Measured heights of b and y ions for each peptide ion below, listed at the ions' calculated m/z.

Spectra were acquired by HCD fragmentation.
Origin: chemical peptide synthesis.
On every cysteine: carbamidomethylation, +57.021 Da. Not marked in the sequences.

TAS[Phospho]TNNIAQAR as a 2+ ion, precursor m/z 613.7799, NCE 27
• 173.09 — 21 <b2>
• 175.12 — 9 <y1>
• 246.16 — 24 <y2>
• 340.09 — 5 <b3>
• 374.21 — 26 <y3>
• 393.71 — 3 <y7^2>
• 445.25 — 100 <y4>
• 558.34 — 28 <y5>
• 669.22 — 4 <b6>
• 672.38 — 36 <y6>
• 782.31 — 5 <b7>
• 786.42 — 35 <y7>
• 887.47 — 24 <y8>
• 1054.47 — 24 <y9>

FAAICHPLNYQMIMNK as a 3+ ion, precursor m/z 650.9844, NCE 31
• 147.11 — 21 <y1>
• 219.11 — 100 <b2>
• 261.16 — 39 <y2>
• 290.15 — 30 <b3>
• 392.20 — 40 <y3>
• 505.28 — 14 <y4>
• 626.31 — 5 <y10^2>
• 636.32 — 26 <y5>
• 658.32 — 3 <b11^2>
• 694.84 — 17 <y11^2>
• 700.32 — 6 <b6>
• 764.38 — 11 <y6>
• 774.86 — 25 <y12^2>
• 831.40 — 14 <y13^2>
• 866.92 — 65 <y14^2>
• 902.44 — 39 <y15^2>
• 927.44 — 9 <y7>
• 1024.50 — 7 <b9>
• 1041.49 — 9 <y8>
• 1154.57 — 7 <y9>
• 1187.57 — 4 <b10>
• 1251.62 — 60 <y10>
• 1388.68 — 6 <y11>

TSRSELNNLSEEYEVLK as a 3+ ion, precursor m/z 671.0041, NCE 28
• 147.11 — 5 <y1>
• 189.09 — 3 <b2>
• 260.20 — 7 <y2>
• 359.27 — 6 <y3>
• 394.70 — 6 <b7^2>
• 451.72 — 29 <b8^2>
• 488.31 — 4 <y4>
• 498.75 — 2 <y8^2>
• 508.26 — 19 <b9^2>
• 551.78 — 4 <b10^2>
• 555.29 — 1 <y9^2>
• 561.26 — 6 <b5>
• 651.37 — 13 <y5>
• 674.35 — 11 <b6>
• 780.41 — 19 <y6>
• 788.39 — 22 <b7>
• 902.43 — 58 <b8>
• 909.46 — 31 <y7>
• 996.49 — 100 <y8>
• 1015.52 — 8 <b9>
• 1102.55 — 1 <b10>
• 1109.57 — 8 <y9>
• 1223.62 — 2 <y10>

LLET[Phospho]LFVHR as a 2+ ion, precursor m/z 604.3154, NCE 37
• 175.12 — 48 <y1>
• 227.18 — 50 <b2>
• 279.66 — 4 <y4^2>
• 312.18 — 43 <y2>
• 336.20 — 3 <y5^2>
• 356.22 — 4 <b3>
• 411.25 — 50 <y3>
• 537.23 — 1 <b4>
• 547.77 — 2 <y8^2>
• 558.31 — 100 <y4>
• 671.40 — 49 <y5>
• 981.46 — 3 <y7>
• 1094.54 — 1 <y8>

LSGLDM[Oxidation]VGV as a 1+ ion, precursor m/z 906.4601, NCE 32
• 201.12 — 36 <b2>
• 258.14 — 58 <b3>
• 274.18 — 32 <y3>
• 371.23 — 24 <b4>
• 421.21 — 42 <y4>
• 486.26 — 92 <b5>
• 536.24 — 22 <y5>
• 633.29 — 100 <b6>
• 706.34 — 10 <y7>
• 732.36 — 78 <b7>
• 789.38 — 14 <b8>
• 793.38 — 12 <y8>

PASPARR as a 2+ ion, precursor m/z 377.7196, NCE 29
• 169.10 — 95 <b2>
• 175.12 — 100 <y1>
• 250.16 — 28 <y4^2>
• 256.13 — 32 <b3>
• 293.67 — 49 <y5^2>
• 329.19 — 27 <y6^2>
• 499.31 — 44 <y4>
• 580.32 — 12 <b6>
• 586.34 — 32 <y5>
• 657.38 — 49 <y6>

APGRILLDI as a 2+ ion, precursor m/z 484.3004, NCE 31
• 132.10 — 55 <y1>
• 169.10 — 9 <b2>
• 247.13 — 69 <y2>
• 304.70 — 9 <b6^2>
• 360.21 — 4 <y3>
• 361.24 — 5 <b7^2>
• 382.22 — 13 <b4>
• 418.75 — 12 <b8^2>
• 448.78 — 40 <y8^2>
• 495.30 — 11 <b5>
• 608.39 — 51 <b6>
• 721.47 — 66 <b7>
• 742.48 — 2 <y6>
• 799.50 — 44 <y7>
• 836.50 — 100 <b8>
• 896.56 — 24 <y8>

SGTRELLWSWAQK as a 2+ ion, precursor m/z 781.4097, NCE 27
• 147.11 — 43 <y1>
• 275.17 — 53 <y2>
• 346.21 — 56 <y3>
• 532.29 — 32 <y4>
• 608.81 — 9 <b10^2>
• 619.32 — 69 <y5>
• 644.34 — 18 <b6>
• 708.36 — 26 <b12^2>
• 757.42 — 53 <b7>
• 805.40 — 41 <y6>
• 943.50 — 84 <b8>
• 1030.53 — 62 <b9>
• 1216.61 — 49 <b10>
• 1287.65 — 100 <b11>
• 1415.71 — 55 <b12>

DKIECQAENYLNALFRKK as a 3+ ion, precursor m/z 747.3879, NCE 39
• 147.11 — 17 <y1>
• 244.13 — 47 <b2>
• 275.21 — 12 <y2>
• 346.23 — 3 <y5^2>
• 357.21 — 30 <b3>
• 381.75 — 3 <y6^2>
• 387.68 — 1 <b6^2>
• 431.31 — 14 <y3>
• 438.77 — 4 <y7^2>
• 486.26 — 16 <b4>
• 487.72 — 3 <b8^2>
• 544.74 — 3 <b9^2>
• 576.85 — 3 <y9^2>
• 578.38 — 36 <y4>
• 626.27 — 3 <b10^2>
• 646.29 — 8 <b5>
• 691.46 — 36 <y5>
• 698.39 — 1 <y11^2>
• 733.91 — 3 <y12^2>
• 762.50 — 45 <y6>
• 774.35 — 11 <b6>
• 775.35 — 3 <b13^2>
• 845.38 — 14 <b7>
• 876.54 — 100 <y7>
• 877.95 — 3 <y14^2>
• 974.42 — 12 <b8>
• 989.63 — 37 <y8>
• 999.02 — 1 <y16^2>
• 1088.47 — 21 <b9>
• 1152.69 — 12 <y9>
• 1251.53 — 4 <b10>
• 1266.73 — 11 <y10>
• 1395.77 — 5 <y11>
• 1466.81 — 4 <y12>

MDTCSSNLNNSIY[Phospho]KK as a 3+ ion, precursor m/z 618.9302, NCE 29
• 147.11 — 8 <y1>
• 247.07 — 71 <b2>
• 275.21 — 7 <y2>
• 316.16 — 1 <y4^2>
• 348.12 — 19 <b3>
• 359.68 — 5 <y5^2>
• 416.70 — 6 <y6^2>
• 473.72 — 9 <y7^2>
• 508.15 — 3 <b4>
• 518.24 — 29 <y3>
• 530.27 — 9 <y8^2>
• 587.29 — 12 <y9^2>
• 595.19 — 2 <b5>
• 630.80 — 29 <y10^2>
• 631.32 — 31 <y4>
• 674.32 — 84 <y11^2>
• 718.35 — 26 <y5>
• 754.33 — 50 <y12^2>
• 804.86 — 100 <y13^2>
• 832.40 — 26 <y6>
• 862.37 — 86 <y14^2>
• 909.34 — 3 <b8>
• 946.44 — 30 <y7>
• 1059.52 — 10 <y8>
• 1173.57 — 6 <y9>
• 1260.60 — 7 <y10>
• 1347.63 — 9 <y11>

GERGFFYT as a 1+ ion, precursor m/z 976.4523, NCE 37
• 187.07 — 55 <b2>
• 343.17 — 100 <b3>
• 400.19 — 29 <b4>
• 547.26 — 24 <b5>
• 694.33 — 29 <b6>
• 790.39 — 39 <y6>
• 857.39 — 25 <b7>